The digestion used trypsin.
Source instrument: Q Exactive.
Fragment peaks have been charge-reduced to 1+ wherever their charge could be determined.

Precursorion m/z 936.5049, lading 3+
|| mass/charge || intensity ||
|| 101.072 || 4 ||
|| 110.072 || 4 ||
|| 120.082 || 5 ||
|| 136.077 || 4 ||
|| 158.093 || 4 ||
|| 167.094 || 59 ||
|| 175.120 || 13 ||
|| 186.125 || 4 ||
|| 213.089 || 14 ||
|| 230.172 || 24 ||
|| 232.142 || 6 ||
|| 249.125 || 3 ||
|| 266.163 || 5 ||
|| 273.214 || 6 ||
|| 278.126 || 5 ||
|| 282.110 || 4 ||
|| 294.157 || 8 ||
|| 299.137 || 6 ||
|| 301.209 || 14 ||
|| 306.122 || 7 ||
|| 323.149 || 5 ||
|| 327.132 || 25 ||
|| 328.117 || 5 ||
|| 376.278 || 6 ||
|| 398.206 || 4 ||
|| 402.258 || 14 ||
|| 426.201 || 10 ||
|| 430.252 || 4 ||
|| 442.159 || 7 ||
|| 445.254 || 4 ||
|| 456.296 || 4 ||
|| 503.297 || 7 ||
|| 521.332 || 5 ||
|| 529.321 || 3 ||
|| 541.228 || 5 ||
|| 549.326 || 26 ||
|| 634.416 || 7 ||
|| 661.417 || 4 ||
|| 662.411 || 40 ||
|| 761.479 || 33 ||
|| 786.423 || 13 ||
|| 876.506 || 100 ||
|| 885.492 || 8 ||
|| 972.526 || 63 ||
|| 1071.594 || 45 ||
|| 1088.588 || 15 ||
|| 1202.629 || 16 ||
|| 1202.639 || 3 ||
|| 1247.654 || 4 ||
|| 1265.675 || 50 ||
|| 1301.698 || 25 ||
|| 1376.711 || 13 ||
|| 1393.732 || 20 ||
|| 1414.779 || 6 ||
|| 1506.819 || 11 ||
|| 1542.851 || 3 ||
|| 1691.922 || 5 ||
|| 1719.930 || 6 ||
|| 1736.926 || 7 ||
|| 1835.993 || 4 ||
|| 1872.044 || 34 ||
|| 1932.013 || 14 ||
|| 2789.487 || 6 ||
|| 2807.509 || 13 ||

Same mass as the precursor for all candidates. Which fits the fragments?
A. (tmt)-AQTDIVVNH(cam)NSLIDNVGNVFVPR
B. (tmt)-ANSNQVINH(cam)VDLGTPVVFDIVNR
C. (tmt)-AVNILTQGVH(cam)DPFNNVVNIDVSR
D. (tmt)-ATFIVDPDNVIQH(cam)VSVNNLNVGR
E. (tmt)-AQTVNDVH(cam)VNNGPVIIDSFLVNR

(D)
Matched ions (b and y): 4 for A, 2 for B, 2 for C, 25 for D and 2 for E.

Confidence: 90%
Annotated peaks: 101.072 immonium Q, 110.072 immonium H, 120.082 immonium F, 158.093 y1-NH3+, 175.120 y1+, 213.089 int. DP, 230.172 cleaved tag, 232.142 y2+, 249.125 int. TF, 266.163 int. H(cam)V-CO, 273.214 a1+, 294.157 int. H(cam)V, 301.209 b1+, 323.149 int. QH(cam), 327.132 int. PDN, 328.117 int. DPD, 402.258 b2+, 426.201 int. PDNV, 442.159 int. DPDN, 445.254 y4+, 521.332 a3+, 549.326 b3+, 634.416 a4+, 662.411 b4+, 761.479 b5+, 786.423 y7+, 876.506 b6+, 885.492 y8+, 972.526 y9+, 1071.594 y10+, 1088.588 b8+, 1202.629 b9+, 1265.675 y11+, 1301.698 b10+, 1376.711 y12-NH3+, 1393.732 y12+, 1414.779 b11+, 1506.819 y13+, 1542.851 b12+, 1719.930 y15+, 1736.926 b13+, 1835.993 b14+, 1932.013 y17+, 2807.509 precursor+